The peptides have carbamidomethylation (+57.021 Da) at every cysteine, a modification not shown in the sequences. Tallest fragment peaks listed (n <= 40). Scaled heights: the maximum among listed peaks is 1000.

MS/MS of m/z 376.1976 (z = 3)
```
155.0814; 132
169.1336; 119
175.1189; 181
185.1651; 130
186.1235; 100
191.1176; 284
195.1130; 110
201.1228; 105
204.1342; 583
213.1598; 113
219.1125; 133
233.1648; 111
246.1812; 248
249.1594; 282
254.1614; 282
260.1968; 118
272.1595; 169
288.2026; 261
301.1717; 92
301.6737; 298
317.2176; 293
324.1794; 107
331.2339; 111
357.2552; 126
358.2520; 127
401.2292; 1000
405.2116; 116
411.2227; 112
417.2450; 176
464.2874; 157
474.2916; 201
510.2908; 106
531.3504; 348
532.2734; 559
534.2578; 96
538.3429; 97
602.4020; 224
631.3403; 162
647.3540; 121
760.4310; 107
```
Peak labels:
204.1342 y2 +GK
317.2176 y3 +I
464.2874 y4 +F
405.2116 b3 +KEF
534.2578 b4 +E
186.1235 y2-H2O
Shortlist:
1. KEFEEFIGK [99%]
Elemental formula: C53H79N11O16
Theoretical neutral mass: 1125.5706 Da
Precursor mass error: +0.3 ppm
Explained intensity: 16%
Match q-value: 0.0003
Source protein: DUF1122 domain-containing protein (aq_1966, O67778)
Order not shown by the fragments: K1-F3, G8-K9
Looks chimeric with: GPVLLHVYTK (3+, m/z 376.23): b2 155.0814, y3 411.2227, y4 510.2908, y5 647.3540, y6 760.4310

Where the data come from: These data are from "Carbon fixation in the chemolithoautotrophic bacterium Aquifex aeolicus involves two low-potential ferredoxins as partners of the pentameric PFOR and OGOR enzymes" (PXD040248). This one is from Aquifex aeolicus. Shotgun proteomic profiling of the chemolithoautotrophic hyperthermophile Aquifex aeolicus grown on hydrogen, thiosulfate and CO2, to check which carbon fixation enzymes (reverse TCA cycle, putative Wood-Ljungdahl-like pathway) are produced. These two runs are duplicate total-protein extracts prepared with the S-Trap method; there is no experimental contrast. Conditions of this sample: strain: VF5; material: cells; medium: SME mineral medium with thiosulfate under H2/CO2; time: late exponential phase; extract: total protein extract (5% SDS), S-Trap digestion. The protein sample was treated with trypsin for digestion. Which instrument and fragmentation? Q Exactive and HCD.